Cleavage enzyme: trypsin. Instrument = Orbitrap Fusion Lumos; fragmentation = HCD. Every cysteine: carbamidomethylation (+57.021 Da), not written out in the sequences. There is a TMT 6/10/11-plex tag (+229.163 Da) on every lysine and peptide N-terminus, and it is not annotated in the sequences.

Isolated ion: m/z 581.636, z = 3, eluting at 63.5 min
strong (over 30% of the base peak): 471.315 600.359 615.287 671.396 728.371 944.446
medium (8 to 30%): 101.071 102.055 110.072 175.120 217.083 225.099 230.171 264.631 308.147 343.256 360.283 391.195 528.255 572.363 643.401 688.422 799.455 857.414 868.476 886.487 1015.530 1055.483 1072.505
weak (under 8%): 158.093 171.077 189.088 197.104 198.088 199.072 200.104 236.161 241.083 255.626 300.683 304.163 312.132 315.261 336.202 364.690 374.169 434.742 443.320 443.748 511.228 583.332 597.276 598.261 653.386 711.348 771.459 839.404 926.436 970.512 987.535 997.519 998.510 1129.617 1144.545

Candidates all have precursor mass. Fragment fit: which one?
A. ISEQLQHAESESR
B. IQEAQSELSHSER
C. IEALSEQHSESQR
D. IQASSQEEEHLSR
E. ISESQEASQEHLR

IQEAQSELSHSER, listed as B. Matching the b and y ions to the spectrum gives 3 for A, 19 for B, 2 for C, 3 for D and 2 for E.

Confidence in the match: 99%
Marked peaks:
immonium Q 101.071
immonium E 102.055
immonium H 110.072
y1-NH3 158.093
y1 175.120
int SE-CO 189.088
int SH-CO 197.104
int SE-H2O 199.072
int AQ 200.104
int SE 217.083
int SH 225.099
tag ion 230.171
y4-H2O 2+ 255.626
y4 2+ 264.631
y2 304.163
y5 2+ 308.147
int SHS 312.132
a1 315.261
b1 343.256
y6 2+ 364.690
y3-NH3 374.169
y3 391.195
a2 443.320
b2 471.315
y4-NH3 511.228
y4 528.255
a3 572.363
b3-NH3 583.332
y5-H2O 597.276
y5-NH3 598.261
b3 600.359
y5 615.287
a4 643.401
b4-H2O 653.386
b4 671.396
y6-NH3 711.348
y6 728.371
a5 771.459
b5 799.455
y7-H2O 839.404
y7 857.414
b6-H2O 868.476
b6 886.487
y8-H2O 926.436
y8 944.446
a7 987.535
b7-H2O 997.519
b7-NH3 998.510
b7 1015.530
y9-NH3 1055.483
y9 1072.505